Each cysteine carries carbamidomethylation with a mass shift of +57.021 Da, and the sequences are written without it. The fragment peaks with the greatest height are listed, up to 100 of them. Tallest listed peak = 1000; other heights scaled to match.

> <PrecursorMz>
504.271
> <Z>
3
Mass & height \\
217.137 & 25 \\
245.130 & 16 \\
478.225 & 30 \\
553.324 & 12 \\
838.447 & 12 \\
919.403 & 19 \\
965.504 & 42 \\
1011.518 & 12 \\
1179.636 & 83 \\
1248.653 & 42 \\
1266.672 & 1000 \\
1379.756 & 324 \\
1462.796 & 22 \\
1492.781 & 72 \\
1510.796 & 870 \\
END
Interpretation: MISK(hib)QFHHQLR, probability 0.90
Theoretical neutral mass: 1509.7875 Da
Intensity explained: 94%
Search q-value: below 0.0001
Taxon: Mus musculus
Assignments: 553.324 y(4) | 965.504 y(7) | 1179.636 y(8) | 1266.672 y(9) | 1379.756 y(10) | 245.130 b(2) | 1248.653 y(9)-H2O | 217.137 a(2) | 1510.796 precursor

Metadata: Biological source: Mus musculus. Recorded for this sample: material: kidney. Digestion was done with trypsin. Acquired on timsTOF Pro. These are deconvoluted peaks, so an ion of higher charge, the precursor included, can appear at its 1+ m/z.